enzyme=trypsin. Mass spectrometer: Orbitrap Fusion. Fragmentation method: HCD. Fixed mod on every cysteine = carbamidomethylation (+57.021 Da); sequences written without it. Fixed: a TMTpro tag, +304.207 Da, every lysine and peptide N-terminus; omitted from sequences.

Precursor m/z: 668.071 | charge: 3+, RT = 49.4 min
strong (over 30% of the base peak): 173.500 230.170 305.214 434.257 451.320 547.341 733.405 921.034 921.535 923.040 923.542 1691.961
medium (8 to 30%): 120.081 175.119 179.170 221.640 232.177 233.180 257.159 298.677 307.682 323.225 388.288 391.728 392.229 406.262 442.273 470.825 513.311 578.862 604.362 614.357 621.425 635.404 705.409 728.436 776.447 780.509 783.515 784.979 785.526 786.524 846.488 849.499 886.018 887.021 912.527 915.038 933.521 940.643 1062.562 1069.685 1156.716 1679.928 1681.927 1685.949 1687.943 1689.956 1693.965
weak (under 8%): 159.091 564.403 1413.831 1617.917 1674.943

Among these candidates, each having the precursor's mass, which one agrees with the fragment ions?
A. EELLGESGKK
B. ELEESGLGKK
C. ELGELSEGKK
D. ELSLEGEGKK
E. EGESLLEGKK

C fits best.

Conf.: 0.99
Labelled peaks: 451.32: y1 +K; 940.64: y3 +GK; 470.83: y3++; 1069.69: y4 +E; 1156.72: y5 +S; 578.86: y5++; 635.40: y6++ +L; 728.44: y8++ +GE; 784.98: y9++ +L; 434.26: b1 +E; 547.34: b2 +L; 604.36: b3 +G; 733.41: b4 +E; 846.49: b5 +L; 933.52: b6 +S; 1062.56: b7 +E; 776.45: b9++ +GK; 406.26: a1; 705.41: a4; 305.21: tag ion